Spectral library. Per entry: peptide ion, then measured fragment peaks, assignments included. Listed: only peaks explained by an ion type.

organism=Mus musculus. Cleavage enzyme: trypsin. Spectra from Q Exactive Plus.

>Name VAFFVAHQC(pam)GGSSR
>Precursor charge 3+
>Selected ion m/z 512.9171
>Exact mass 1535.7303
         m/z    Rel. Int.          ion
--------------------------------------
     110.071          465   H immonium
     120.081         1000   F immonium
     143.117          336           a2
     171.112          235           b2
     175.118          501           y1
     366.178          127     int(AFF)
     451.698          262         y8++
     463.225           61           y5
     487.214          138         y9++
     536.751          205        y10++
     610.283          120        y11++
     637.268          224           y6
     683.815          147        y12++
     719.333           62        y13++
     765.326          235           y7
     902.388          222           y8
     973.430          311           y9
    1072.480          133          y10
Est. probability: 90%

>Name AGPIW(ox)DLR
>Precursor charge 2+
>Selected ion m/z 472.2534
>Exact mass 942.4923
         m/z    Rel. Int.          ion
--------------------------------------
      70.066          952   P immonium
      86.097          242 L/I immonium
     101.071           57           a2
     127.086           96   int(GP-CO)
     129.066           92           b2
     155.081          146      int(GP)
     158.092           11       y1-NH3
     159.091           14   W immonium
     175.118          138           y1
     183.149          772   int(PI-CO)
     211.143           77      int(PI)
     226.118          296           b3
     268.163           16     int(GPI)
     271.175           37       y2-NH3
     288.202         1000           y2
     294.149          131     y4-H2O++
     311.207          159           a4
     339.202           31           b4
     399.217           11     y6-H2O++
     403.228           97           y3
     408.223          116         y6++
     528.243           54 int(PIW(ox)D)
     587.292          389       y4-H2O
     605.302          406           y4
     700.371           55       y5-H2O
     718.386          210           y5
     815.436           49           y6
     872.464           11           y7
Est. probability: 90%